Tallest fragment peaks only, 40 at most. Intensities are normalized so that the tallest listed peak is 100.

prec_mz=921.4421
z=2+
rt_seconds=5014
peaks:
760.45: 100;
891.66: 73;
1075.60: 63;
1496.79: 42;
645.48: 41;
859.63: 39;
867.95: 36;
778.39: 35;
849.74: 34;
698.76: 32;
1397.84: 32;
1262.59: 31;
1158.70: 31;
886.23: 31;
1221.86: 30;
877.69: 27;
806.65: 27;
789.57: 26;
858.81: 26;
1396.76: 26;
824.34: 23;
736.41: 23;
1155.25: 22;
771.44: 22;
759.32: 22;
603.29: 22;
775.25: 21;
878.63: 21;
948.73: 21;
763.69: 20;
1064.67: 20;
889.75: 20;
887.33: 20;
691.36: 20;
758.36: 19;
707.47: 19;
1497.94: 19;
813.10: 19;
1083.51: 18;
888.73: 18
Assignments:
- 645.48: y5
- 760.45: y6
- 859.63: y7
- 1075.60: y9
- 886.23: y14++
- 1496.79: b12
- 1497.94: b12 isotope
Call: AFM[+15.9949]TEK[+43.0058]DTVDWIQAK, 85%
Modifications: oxidation on M3 and carbamylation on K6; Calculated monoisotopic mass: 1840.8666 Da; Mass error: +1.7 ppm; Intensity explained: 28%; Bonds covered: 6 of 14; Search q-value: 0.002; Order taken from the database: F2-K6, D7-T8, W11-I12, Q13-K15

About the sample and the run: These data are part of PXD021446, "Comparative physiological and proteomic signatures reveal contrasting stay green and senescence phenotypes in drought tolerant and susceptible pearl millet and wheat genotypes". Species in the dataset: Triticum aestivum and [Pennisetum] glaucum subsp. monodii. Recorded for this sample: extract: total protein, SDS-PAGE pre-fractionated, in-gel tryptic digest. Digestion of the proteins employed trypsin. Recorded with CID fragmentation (instrument: LTQ Orbitrap Elite). Low-resolution MS/MS; allow 0.5 m/z on fragment masses.